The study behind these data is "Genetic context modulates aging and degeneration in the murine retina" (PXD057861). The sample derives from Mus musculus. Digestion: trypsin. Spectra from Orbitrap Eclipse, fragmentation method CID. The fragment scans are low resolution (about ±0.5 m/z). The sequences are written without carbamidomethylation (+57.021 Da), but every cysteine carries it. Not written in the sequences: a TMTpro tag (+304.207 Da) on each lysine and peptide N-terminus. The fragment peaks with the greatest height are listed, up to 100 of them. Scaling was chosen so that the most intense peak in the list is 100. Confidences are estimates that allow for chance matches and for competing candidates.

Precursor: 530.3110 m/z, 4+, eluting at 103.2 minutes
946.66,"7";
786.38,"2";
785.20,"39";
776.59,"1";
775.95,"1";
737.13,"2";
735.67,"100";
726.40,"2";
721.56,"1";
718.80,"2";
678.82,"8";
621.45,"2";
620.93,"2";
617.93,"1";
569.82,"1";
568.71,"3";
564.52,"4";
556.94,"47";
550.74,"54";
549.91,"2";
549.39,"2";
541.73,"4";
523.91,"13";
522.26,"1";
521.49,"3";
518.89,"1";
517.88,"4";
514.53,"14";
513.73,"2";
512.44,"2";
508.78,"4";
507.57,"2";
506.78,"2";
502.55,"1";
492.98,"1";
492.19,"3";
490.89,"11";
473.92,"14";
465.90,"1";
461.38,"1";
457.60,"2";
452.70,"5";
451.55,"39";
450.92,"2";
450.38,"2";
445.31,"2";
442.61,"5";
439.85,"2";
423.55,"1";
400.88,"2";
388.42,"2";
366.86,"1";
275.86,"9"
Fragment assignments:
  275.86 y2^2
  451.55 y1
  452.70 y1 isotope
  550.74 y2
  564.52 b7^2
  620.93 b8^2
  678.82 b9^2
  735.67 b10^2
  785.20 b11^2
Sequence: LHNMIVDLDNVVK [99%]
Elemental formula: C82[13C]14H162N20[15N]4O26S; Calculated monoisotopic mass: 2117.2164 Da; Error: -0.7 ppm; Intensity explained: 59%; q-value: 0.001; Protein's organism: Mus musculus; Neutral mass: 2117.215 Da; Stretches of unproven order: L1-D7